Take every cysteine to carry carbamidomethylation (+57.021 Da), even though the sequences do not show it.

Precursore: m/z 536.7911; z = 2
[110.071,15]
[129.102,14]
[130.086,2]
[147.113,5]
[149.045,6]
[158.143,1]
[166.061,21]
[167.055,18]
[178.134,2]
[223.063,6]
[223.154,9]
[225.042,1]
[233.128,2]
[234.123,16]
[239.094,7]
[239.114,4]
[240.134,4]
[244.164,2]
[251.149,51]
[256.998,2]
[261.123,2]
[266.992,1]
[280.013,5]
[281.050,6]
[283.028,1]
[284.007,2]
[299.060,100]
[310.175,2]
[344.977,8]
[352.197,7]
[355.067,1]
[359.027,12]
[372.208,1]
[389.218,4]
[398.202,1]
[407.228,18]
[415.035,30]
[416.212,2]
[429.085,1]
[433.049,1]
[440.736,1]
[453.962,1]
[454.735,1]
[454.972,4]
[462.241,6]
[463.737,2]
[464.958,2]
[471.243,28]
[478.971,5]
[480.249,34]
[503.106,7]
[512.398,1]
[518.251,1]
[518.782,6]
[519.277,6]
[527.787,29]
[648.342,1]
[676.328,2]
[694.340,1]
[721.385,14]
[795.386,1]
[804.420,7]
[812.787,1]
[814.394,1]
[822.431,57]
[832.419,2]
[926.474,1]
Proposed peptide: unidentified
Observed mass: 1071.568 Da

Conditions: The biological source of the sample is Homo sapiens. For digestion, trypsin was used. Fragmented using HCD.